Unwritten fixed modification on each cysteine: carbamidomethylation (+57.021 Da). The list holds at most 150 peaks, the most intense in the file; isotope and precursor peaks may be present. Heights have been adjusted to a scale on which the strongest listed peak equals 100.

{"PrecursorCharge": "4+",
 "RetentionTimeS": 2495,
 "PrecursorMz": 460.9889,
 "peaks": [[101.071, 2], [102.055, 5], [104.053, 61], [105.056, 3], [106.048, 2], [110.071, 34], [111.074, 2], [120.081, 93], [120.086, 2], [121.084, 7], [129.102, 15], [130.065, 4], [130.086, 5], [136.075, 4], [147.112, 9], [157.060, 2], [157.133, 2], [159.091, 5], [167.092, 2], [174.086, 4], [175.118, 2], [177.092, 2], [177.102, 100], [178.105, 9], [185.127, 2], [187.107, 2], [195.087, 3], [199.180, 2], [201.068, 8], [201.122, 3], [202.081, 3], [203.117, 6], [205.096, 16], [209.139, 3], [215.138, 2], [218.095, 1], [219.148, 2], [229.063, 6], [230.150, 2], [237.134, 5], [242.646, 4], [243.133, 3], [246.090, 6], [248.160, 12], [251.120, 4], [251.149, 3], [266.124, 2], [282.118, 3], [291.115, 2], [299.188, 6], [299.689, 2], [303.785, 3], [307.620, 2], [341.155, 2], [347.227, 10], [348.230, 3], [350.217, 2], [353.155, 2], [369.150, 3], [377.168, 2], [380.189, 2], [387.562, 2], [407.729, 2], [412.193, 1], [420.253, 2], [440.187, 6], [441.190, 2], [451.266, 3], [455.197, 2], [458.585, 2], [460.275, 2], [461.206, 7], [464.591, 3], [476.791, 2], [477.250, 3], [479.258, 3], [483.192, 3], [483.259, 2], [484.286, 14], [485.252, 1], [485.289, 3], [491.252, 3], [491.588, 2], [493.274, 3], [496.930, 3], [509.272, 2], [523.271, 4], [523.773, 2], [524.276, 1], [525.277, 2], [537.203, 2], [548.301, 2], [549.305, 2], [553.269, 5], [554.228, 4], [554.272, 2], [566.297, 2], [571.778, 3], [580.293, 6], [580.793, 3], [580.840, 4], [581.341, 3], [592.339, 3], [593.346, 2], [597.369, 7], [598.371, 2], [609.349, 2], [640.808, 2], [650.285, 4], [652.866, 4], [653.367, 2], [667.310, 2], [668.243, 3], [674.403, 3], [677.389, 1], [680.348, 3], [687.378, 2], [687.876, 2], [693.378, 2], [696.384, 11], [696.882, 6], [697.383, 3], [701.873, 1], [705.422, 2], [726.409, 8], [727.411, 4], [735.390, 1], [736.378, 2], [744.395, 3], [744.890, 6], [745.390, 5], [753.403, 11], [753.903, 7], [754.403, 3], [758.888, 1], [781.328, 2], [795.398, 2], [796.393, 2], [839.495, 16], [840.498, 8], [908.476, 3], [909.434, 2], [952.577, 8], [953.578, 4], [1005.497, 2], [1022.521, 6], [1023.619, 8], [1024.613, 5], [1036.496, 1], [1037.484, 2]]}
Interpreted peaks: 147.112 y1 +K | 248.160 y2 +T | 347.227 y3 +V | 484.286 y4 +H | 242.646 y4++ | 597.369 y5 +I | 299.188 y5++ | 726.409 y6 +E | 839.495 y7 +L | 420.253 y7++ | 952.577 y8 +I | 476.791 y8++ | 1023.619 y9 +A | 580.840 y10++ +H | 387.562 y10+++ | 609.349 y11++ +G | 652.866 y12++ +S | 696.384 y13++ +S | 464.591 y13+++ | 753.403 y14++ +N | 205.096 b2 +GF | 129.102 y1-H2O | 130.086 y1-NH3 | 230.150 y2-H2O | 687.378 y13-H2O++ | 687.876 y13-NH3++ | 744.395 y14-H2O++ | 744.890 y14-NH3++ | 177.102 a2 | 157.133 int AI-CO | 167.092 int GH-CO | 174.086 int NS-CO | 185.127 int AI | 195.087 int GH | 201.122 int VT | 202.081 int NS | 209.139 int HV-CO | 215.138 int LE-CO | 218.095 int MN-CO | 237.134 int HV | 243.133 int LE | 246.090 int MN | 251.149 int IH | 266.124 int GHA | 282.118 int SGH | 350.217 int IHV | 353.155 int SGHA | 369.150 int SSGH | 380.189 int EIH | 451.266 int IHVT | 479.258 int EIHV | 493.274 int LEIH | 102.055 imm(E) | 104.053 imm(M) | 110.071 imm(H) | 120.081 imm(F) | 105.056 imm(M) iso1 | 111.074 imm(H) iso1 | 121.084 imm(F) iso1 | 178.105 a2 iso1 | 299.689 y5++ iso1 | 348.230 y3 iso1 | 485.289 y4 iso1 | 581.341 y10++ iso1 | 598.371 y5 iso1 | 653.367 y12++ iso1 | 696.882 y13++ iso1 | 697.383 y13++ iso2 | 727.411 y6 iso1 | 745.390 y14-NH3++ iso1 | 753.903 y14++ iso1 | 754.403 y14++ iso2 | 840.498 y7 iso1 | 953.578 y8 iso1 | 1024.613 y9 iso1
Ranking:
#1 GFMNSSGHAILEIHVTK, 0.99
Chemical formula: C81H129N23O24S | Monoisotopic mass: 1839.9302 Da

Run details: The sample under study is from Actinia fragacea. Experimental condition: extract: SDT buffer protein extract, trypsin digest. The digesting enzyme was trypsin. Which instrument and fragmentation? Q Exactive HF and HCD.